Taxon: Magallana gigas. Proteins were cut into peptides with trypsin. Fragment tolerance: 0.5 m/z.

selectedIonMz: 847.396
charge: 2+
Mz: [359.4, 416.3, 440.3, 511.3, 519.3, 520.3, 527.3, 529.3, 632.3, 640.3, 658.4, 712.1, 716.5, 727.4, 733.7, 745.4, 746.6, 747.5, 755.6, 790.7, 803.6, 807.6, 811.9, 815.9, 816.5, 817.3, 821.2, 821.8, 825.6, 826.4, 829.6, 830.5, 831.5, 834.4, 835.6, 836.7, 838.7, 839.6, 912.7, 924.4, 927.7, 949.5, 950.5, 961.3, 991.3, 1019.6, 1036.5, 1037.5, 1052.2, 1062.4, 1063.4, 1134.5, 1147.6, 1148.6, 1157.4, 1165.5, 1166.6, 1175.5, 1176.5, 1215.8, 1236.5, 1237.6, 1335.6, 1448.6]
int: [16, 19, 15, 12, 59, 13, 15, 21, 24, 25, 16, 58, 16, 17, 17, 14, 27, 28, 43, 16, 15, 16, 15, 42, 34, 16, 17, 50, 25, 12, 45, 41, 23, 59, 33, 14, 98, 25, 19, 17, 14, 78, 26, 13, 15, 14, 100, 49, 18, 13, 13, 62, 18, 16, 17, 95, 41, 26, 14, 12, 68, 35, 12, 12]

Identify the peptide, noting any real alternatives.
ALSWAESDSDLC[Carbamidomethyl]LAR [almost certain]

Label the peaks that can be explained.
y3 = 359.4, y4 = 519.3, y5 = 632.3, y6 = 747.5, y7 = 834.4, y8 = 949.5, y9 = 1036.5, y10 = 1165.5, y11 = 1236.5, y12^2 = 712.1, y13^2 = 755.6, y14^2 = 811.9, b5 = 529.3, b6 = 658.4, b7 = 745.4, b10 = 1062.4, b11 = 1175.5, b12 = 1335.6, b13 = 1448.6, b4-H2O = 440.3, b5-H2O = 511.3, b6-H2O = 640.3, b7-H2O = 727.4, prec-H2O^2 = 838.7, y4 isotope = 520.3, y7 isotope = 835.6, y8 isotope = 950.5, y9 isotope = 1037.5, y10 isotope = 1166.6, b11 isotope = 1176.5, y11 isotope = 1237.6

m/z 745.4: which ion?
m/z 745.4 = b7; the first 7 residues (ALSWAES), charge 1+.